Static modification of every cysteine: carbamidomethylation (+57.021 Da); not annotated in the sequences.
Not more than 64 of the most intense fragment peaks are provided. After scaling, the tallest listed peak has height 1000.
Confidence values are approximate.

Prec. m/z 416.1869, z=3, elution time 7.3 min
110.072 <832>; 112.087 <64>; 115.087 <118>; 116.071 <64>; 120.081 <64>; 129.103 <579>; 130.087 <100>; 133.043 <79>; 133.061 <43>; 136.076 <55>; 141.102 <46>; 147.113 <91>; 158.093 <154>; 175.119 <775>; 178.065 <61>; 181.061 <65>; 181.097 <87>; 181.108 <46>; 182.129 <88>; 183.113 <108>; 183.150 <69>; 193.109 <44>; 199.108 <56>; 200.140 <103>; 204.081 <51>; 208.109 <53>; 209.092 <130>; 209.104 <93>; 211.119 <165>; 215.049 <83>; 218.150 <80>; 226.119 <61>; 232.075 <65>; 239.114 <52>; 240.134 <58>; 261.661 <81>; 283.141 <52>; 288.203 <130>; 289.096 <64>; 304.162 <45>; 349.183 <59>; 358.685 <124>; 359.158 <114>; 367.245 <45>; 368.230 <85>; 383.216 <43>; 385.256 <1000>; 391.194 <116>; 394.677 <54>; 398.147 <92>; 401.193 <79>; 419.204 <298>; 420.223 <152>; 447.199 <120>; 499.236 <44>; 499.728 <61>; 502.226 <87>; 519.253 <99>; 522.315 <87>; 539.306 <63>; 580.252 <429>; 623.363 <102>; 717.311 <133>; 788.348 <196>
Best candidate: ACQVAHCASSR - very high
Chemical formula: C47H79N19O17S2 | Bonds covered: 7 of 10 | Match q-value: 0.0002 | Stretches of unproven order: A1-C2, Q3-V4
Labelled peaks: y1 (175.119), y3 (349.183), y4 (420.223), y5 (580.252), y6 (717.311), y6^2+ (359.158), y7 (788.348), y7^2+ (394.677), b2 (232.075), y1-NH3 (158.093), y9-H2O^2+ (499.236), y9-NH3^2+ (499.728), a2 (204.081), imm H (110.072), imm R-NH3 (112.087), imm C(cam) (133.043)

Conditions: The sample was sourced from Mus musculus. The sample: strain: C57BL/6J; material: isolated lung alveolar type 2 cells; genotype: wild type (WT/CreERT). The proteins were cleaved with trypsin. The spectra come from Q Exactive HF, and fragmentation was by HCD.